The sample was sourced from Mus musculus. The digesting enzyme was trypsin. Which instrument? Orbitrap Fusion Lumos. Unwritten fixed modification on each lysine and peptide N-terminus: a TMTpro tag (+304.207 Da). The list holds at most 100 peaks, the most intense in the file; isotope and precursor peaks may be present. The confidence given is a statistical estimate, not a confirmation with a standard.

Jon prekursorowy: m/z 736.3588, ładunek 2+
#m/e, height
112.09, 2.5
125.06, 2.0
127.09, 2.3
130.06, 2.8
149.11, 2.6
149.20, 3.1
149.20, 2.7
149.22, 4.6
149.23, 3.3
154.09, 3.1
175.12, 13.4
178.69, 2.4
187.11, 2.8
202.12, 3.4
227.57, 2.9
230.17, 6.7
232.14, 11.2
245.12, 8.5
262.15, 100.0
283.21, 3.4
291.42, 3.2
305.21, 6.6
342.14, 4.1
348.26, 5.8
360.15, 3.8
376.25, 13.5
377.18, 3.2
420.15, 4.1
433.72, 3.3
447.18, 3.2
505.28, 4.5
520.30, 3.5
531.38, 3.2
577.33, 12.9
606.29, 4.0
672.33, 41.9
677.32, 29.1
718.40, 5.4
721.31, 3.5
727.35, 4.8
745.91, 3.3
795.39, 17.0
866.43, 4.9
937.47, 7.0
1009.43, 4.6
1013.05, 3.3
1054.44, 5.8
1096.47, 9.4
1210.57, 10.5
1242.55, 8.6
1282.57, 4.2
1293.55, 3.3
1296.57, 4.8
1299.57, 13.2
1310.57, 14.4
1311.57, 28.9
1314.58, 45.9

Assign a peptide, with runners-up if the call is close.
ASGGW(+31.99)AAASDSR - 90%

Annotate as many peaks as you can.
112.09 R-NH3 immonium; 175.12 y1+; 245.12 y2-NH3+; 262.15 y2+; 305.21 whole tag; 348.26 a1+; 360.15 y3-NH3+; 376.25 b1+; 377.18 y3+; 420.15 internal SGGW(+31.99); 447.18 y4-NH3+; 520.30 b3+; 577.33 b4+; 606.29 y6+; 677.32 y7+; 727.35 p-H2O++; 795.39 b5+; 866.43 b6+; 937.47 b7+; 1009.43 y10+; 1096.47 y11+; 1210.57 b10+

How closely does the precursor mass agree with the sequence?
Theory gives m/z 736.3585; the error is then +0.5 ppm.

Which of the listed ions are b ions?
b1, b3, b4, b5, b6, b7 and b10.

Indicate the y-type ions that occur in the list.
y1, y2, y3, y6, y7, y10 and y11.

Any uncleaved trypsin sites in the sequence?
No site was missed.